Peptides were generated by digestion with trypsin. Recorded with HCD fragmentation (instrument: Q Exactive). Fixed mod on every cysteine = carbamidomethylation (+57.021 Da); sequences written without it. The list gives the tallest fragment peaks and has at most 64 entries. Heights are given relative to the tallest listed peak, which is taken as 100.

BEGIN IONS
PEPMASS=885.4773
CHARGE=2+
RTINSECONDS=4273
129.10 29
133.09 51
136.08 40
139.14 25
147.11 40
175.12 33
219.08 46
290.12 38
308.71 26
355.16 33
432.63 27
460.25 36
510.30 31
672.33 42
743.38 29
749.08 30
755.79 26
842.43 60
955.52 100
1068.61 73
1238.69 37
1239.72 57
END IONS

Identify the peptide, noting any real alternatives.
M[Oxidation]AAELGLIIVAPDTSPR (high)

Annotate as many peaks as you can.
y1 (175.12), b2 (219.08), b3 (290.12), y4 (460.25), y6 (672.33), y7 (743.38), y8 (842.43), y9 (955.52), y10 (1068.61), y12 (1238.69)

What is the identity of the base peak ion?
At m/z 955.52: y9, corresponding to the last 9 residues (IVAPDTSPR), charge 1+.